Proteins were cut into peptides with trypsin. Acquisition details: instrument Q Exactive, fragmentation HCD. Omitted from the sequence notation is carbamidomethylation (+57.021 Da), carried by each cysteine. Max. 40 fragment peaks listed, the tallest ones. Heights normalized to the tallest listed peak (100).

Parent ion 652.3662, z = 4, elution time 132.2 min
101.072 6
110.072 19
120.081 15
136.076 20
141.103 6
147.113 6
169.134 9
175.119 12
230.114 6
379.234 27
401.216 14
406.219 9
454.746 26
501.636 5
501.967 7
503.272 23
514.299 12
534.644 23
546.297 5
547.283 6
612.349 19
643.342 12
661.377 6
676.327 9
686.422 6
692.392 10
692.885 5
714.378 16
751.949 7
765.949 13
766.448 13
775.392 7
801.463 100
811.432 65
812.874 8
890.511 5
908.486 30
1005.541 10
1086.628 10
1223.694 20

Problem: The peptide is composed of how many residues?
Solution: Number of residues: 24.

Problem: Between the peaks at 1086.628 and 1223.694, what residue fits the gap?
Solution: That is a gap of 137.066, so it matches histidine (H) (residue mass 137.059).

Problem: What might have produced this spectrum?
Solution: PVTRPPLEPVHPPIAPPPAEIPER
Match probability: 99%
Next best: nothing close

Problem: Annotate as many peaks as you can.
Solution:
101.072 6 unassigned
110.072 19 H immonium
120.081 15 unassigned
136.076 20 unassigned
141.103 6 unassigned
147.113 6 unassigned
169.134 9 a2
175.119 12 y1
230.114 6 unassigned
379.234 27 internal PPIA
401.216 14 y3
406.219 9 y7²⁺
454.746 26 y8²⁺
501.636 5 unassigned
501.967 7 unassigned
503.272 23 y9²⁺
514.299 12 y4
534.644 23 b15³⁺
546.297 5 unassigned
547.283 6 unassigned
612.349 19 b11²⁺
643.342 12 y5
661.377 6 unassigned
676.327 9 unassigned
686.422 6 unassigned
692.392 10 y13²⁺
692.885 5 unassigned
714.378 16 y6
751.949 7 unassigned
765.949 13 b14²⁺
766.448 13 b14²⁺+i
775.392 7 unassigned
801.463 100 b15²⁺
811.432 65 y7
812.874 8 unassigned
890.511 5 b8
908.486 30 y8
1005.541 10 y9
1086.628 10 b10
1223.694 20 b11

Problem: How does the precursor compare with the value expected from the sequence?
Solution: Since the calculated m/z is 652.3668, the error works out to -0.9 ppm.

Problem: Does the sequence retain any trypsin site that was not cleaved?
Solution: There are none.

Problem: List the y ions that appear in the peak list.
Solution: y1, y3, y4, y5, y6, y7, y8, y9 and y13.